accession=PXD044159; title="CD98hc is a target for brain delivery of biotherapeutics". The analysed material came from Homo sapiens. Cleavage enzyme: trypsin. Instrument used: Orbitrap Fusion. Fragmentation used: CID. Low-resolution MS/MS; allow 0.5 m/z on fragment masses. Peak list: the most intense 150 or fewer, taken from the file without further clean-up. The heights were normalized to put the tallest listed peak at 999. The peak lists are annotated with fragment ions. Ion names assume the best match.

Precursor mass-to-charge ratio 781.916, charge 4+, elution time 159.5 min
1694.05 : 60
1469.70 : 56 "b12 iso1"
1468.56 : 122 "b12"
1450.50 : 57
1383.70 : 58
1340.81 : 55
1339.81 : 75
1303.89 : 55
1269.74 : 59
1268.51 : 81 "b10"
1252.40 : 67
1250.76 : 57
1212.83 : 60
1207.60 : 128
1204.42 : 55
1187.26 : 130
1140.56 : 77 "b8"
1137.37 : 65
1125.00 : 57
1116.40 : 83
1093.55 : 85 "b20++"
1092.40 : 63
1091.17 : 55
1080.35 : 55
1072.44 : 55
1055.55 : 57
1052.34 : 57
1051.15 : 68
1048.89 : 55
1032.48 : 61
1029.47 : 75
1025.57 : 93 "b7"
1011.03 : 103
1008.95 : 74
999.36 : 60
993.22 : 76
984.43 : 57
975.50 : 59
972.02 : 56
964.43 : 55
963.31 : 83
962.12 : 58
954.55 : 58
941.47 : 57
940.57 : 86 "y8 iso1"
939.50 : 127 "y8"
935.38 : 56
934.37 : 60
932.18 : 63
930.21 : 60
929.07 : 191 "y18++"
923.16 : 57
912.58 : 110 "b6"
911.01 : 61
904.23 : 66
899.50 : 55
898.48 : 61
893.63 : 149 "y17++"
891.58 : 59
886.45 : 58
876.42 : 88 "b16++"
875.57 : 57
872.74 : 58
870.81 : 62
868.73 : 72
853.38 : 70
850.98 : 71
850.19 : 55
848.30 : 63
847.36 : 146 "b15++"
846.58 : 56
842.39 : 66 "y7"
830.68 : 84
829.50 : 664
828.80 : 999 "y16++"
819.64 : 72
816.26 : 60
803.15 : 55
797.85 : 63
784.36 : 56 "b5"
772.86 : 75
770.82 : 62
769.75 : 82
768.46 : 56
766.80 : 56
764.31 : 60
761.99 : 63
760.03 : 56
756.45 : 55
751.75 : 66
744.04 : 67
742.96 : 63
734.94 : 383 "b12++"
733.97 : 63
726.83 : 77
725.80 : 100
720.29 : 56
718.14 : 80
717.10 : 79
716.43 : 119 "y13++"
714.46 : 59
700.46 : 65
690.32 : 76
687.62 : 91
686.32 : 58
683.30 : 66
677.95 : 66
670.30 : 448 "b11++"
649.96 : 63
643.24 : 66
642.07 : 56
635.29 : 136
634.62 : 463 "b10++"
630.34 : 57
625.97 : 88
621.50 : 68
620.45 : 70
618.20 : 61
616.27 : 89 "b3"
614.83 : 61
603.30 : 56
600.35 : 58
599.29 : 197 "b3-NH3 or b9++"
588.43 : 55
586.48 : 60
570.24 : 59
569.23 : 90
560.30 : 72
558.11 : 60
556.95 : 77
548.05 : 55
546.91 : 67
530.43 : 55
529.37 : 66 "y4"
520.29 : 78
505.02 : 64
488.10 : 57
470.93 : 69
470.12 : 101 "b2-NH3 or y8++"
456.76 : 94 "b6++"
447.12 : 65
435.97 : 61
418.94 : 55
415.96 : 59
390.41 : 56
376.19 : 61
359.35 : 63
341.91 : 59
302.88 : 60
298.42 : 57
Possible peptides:
* (tmt)-EQEPAQLN(deam)GAAEPGAGPPQLPEALLLQR (good)
Modifications: a TMT 6/10/11-plex tag on the N-terminus and deamidation on N8
Organism: Homo sapiens
Neutral mass: 3123.635 Da